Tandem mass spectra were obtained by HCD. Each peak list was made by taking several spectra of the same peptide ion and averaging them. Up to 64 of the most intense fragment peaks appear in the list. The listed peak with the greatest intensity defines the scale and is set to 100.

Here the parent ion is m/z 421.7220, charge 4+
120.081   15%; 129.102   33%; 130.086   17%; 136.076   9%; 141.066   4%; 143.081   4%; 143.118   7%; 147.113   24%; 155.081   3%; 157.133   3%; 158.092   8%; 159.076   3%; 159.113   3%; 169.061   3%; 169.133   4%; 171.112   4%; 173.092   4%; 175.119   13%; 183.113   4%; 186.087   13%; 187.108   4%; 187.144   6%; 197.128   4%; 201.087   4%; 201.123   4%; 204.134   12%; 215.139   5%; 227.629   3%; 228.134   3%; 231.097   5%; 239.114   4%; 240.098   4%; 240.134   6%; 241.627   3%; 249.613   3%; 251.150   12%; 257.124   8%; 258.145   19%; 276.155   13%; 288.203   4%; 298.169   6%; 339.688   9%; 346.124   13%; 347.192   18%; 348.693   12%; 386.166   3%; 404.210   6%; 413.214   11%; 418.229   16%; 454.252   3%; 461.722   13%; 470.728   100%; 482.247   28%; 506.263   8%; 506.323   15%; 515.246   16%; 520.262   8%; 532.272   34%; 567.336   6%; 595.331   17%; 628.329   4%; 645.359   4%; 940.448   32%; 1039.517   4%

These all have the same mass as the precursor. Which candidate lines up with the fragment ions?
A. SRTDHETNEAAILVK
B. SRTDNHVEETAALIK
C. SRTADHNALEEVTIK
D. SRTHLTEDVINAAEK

(D)
In terms of matched b and y ions, the counts are 2 for A, 3 for B, 2 for C and 16 for D.

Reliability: 99%
Assigned peaks: {"147.113": "y1", "276.155": "y2", "347.192": "y3", "418.229": "y4", "532.272": "y5", "645.359": "y6", "482.247": "b4", "241.627": "b4^2", "595.331": "b5", "298.169": "b5^2", "348.693": "b6^2", "413.214": "b7^2", "940.448": "b8", "470.728": "b8^2", "1039.517": "b9", "520.262": "b9^2", "129.102": "y1-H2O", "130.086": "y1-NH3", "258.145": "y2-H2O", "515.246": "y5-NH3", "628.329": "y6-NH3", "339.688": "b6-H2O^2", "404.210": "b7-H2O^2", "461.722": "b8-H2O^2", "454.252": "a4", "567.336": "a5", "143.081": "int(AA)", "158.092": "int(NA-CO)", "173.092": "int(AE-CO)", "186.087": "int(NA)", "187.144": "int(LT-CO)", "197.128": "int(LT-H2O)", "201.087": "int(AE)", "215.139": "int(LT)", "228.134": "int(IN)", "231.097": "int(TE)", "239.114": "int(TH)", "251.150": "int(HL)", "257.124": "int(NAA)", "346.124": "int(TED)", "386.166": "int(NAAE)"}